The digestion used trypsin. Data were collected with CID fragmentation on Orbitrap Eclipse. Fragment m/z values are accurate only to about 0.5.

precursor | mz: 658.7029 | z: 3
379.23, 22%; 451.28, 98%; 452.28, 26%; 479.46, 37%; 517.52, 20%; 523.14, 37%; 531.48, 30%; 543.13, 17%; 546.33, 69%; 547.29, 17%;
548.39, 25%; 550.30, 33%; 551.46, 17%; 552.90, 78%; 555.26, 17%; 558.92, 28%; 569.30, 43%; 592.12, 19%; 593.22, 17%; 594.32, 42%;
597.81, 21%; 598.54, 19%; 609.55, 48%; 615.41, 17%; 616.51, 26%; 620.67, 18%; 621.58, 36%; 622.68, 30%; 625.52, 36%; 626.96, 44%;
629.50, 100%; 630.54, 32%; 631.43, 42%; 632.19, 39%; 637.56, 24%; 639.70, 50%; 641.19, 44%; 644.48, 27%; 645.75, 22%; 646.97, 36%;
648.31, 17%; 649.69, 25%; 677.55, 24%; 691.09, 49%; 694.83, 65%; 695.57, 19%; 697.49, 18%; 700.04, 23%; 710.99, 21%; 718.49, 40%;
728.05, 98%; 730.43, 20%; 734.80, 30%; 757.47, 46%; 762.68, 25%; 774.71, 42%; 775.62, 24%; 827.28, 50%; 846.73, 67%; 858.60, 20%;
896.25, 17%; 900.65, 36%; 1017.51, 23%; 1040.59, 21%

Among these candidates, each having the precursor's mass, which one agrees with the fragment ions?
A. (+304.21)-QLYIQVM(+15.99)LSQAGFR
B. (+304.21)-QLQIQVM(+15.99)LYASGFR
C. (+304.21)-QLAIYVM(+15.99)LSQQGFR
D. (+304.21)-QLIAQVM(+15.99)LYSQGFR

Choose D, (+304.21)-QLIAQVM(+15.99)LYSQGFR. b and y ions with a match: 2 for A, 4 for B, 4 for C and 9 for D.

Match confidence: strong, 90%
Fragment matches: 552.90 (b7++) | 546.33 (b2) | 827.28 (b12++) | 691.09 (b9++) | 609.55 (b8++) | 757.47 (y6) | 631.43 (a3) | 594.32 (y5) | 900.65 (b13++) | 734.80 (b10++) | 558.92 (y9++) | 1017.51 (y8) | 379.23 (y3) | 858.60 (b5) | 730.43 (b4) | 547.29 (b2 13C)